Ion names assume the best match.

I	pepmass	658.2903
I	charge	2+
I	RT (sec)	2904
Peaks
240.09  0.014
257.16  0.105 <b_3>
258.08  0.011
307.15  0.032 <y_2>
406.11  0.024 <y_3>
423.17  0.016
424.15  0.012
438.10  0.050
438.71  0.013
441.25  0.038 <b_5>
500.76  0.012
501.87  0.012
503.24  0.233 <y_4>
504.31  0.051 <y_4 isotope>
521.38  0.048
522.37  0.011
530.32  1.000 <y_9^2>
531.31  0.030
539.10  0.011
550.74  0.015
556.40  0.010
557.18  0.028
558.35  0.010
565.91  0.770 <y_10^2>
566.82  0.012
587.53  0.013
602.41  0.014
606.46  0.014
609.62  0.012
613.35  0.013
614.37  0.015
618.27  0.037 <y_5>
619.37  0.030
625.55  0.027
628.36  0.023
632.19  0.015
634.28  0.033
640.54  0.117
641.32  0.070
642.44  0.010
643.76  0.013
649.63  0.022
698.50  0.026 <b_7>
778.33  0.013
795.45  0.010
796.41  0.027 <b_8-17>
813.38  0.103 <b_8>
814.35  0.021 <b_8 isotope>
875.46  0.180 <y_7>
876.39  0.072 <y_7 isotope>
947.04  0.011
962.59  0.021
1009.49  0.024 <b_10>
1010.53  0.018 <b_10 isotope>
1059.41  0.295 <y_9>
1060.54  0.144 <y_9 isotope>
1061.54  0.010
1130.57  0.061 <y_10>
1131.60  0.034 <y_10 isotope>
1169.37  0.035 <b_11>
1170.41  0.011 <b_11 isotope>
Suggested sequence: GQAPSPC(cam)DPVC(cam)K - very strong
Mods: carbamidomethylation on C7 and carbamidomethylation on C11 | Elemental formula: C53H86N16O19S2 | Mass error: -2.7 ppm | Explained intensity: 80% | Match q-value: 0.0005 | Protein: Cortactin-binding protein 2 (CTTNBP2, Q8WZ74) | Position in protein: 1295-1306 | Precursor neutral mass: 1314.566 Da

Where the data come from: The sample material stems from Homo sapiens. Sample details: strain: CAL-51; material: cell lysate immunoprecipitate; health: breast carcinoma; treatment: control IgG; extract: SDS-PAGE gel band above 170 kDa. Protease: trypsin. The instrument used was LTQ Orbitrap Elite. The fragment scans are low resolution (about ±0.5 m/z).